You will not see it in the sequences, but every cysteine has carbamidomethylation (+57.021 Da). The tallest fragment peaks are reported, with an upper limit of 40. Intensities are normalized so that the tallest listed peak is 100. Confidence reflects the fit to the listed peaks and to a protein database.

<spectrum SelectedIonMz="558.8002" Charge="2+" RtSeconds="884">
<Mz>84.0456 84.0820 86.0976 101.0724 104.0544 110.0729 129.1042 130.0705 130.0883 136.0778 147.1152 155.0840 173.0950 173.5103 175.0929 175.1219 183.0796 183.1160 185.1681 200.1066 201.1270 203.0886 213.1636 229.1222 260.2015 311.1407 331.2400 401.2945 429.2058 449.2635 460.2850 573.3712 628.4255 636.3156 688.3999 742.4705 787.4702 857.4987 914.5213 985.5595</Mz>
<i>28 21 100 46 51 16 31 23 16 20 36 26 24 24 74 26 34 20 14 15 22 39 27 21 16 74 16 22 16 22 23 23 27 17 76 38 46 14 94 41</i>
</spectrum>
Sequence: MAGDNAGVLLR (confidence 0.99)
Molecular formula: C46H81N15O15S
Monoisotopic mass: 1115.5757 Da
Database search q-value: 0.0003
Residues the ladder does not order: A6-V8
Peak annotations:
175.1219,y1 +R
401.2945,y3 +LL
628.4255,y6 +AGV
742.4705,y7 +N
857.4987,y8 +D
914.5213,y9 +G
985.5595,y10 +A
203.0886,b2 +MA
175.0929,a2
86.0976,imm L/I
104.0544,imm M

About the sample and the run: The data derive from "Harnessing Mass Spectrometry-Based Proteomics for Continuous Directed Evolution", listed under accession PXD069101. Taxon: Saccharomyces cerevisiae. Sample conditions: method: nano C18 LC, Orbitrap Fusion DDA, label-free. Digestion of the proteins employed trypsin. Peptides were fragmented with HCD.